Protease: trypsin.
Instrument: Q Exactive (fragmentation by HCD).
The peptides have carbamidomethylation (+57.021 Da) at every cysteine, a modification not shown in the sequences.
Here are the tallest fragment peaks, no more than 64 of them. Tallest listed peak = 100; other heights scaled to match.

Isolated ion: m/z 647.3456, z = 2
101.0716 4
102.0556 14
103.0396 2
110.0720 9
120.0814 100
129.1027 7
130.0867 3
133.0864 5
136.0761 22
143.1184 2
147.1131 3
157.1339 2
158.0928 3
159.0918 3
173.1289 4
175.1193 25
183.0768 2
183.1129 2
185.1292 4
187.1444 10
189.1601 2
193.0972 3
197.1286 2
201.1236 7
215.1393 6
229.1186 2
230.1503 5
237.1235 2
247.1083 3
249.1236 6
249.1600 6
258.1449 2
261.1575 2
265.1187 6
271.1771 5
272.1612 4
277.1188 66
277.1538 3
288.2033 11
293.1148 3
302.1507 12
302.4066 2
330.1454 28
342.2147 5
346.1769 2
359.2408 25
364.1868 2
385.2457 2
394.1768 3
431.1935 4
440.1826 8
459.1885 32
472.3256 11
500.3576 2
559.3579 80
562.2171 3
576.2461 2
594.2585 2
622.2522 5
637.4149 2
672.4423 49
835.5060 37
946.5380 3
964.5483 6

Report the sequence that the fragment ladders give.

The precursor ion at m/z 647.3456 carries charge 2+, so its neutral mass is 1292.677 Da.

y ions, from the C-terminus, starting at water plus a proton (19.018):
y1 175.1193: +156.1015 = R
y2 288.2033: +113.0840 = L/I
y3 359.2408: +71.0375 = A
y4 472.3256: +113.0848 = L/I
y5 559.3579: +87.0323 = S
y6 672.4423: +113.0844 = L/I
y7 835.5060: +163.0637 = Y
y8 964.5483: +129.0423 = E
Remaining mass between the last y ion and MH+: 329.14 = an unresolved gap

The b series is read from the N-terminus and starts from a proton (1.007):
b? 183.0768: +182.0695 = an unresolved gap
b? 330.1454: +147.0686 = F
b? 459.1885: +129.0431 = E
b? 622.2522: +163.0637 = Y

Result: [gap 182.0695]FEYLSLALR, incomplete where a mass is shown. L stands for leucine or isoleucine, which have the same mass.

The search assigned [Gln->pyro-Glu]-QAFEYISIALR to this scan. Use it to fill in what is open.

[Gln->pyro-Glu]-QA weighs 182.069, for the gap of 182.0695.
The peptide's calculated mass is 1292.676 Da.

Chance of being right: 99%
Peak annotations: 175.1193 -> y1, 288.2033 -> y2, 359.2408 -> y3, 472.3256 -> y4, 559.3579 -> y5, 672.4423 -> y6, 835.5060 -> y7, 964.5483 -> y8, 183.0768 -> b2, 330.1454 -> b3, 459.1885 -> b4, 622.2522 -> b5, 158.0928 -> y1-17, 271.1771 -> y2-17, 342.2147 -> y3-17, 946.5380 -> y8-18, 302.1507 -> a3, 431.1935 -> a4, 594.2585 -> a5, 157.1339 -> int. IA-28, 173.1289 -> int. IS-28, 183.1129 -> int. IS-18, 185.1292 -> int. IA, 201.1236 -> int. IS, 249.1236 -> int. FE-28, 249.1600 -> int. YI-28, 265.1187 -> int. EY-28, 272.1612 -> int. SIA, 277.1188 -> int. FE, 277.1538 -> int. YI, 293.1148 -> int. EY, 346.1769 -> int. YIS-18, 364.1868 -> int. YIS, 385.2457 -> int. ISIA, 440.1826 -> int. FEY, 101.0716 -> immonium Q, 102.0556 -> immonium E, 120.0814 -> immonium F, 136.0761 -> immonium Y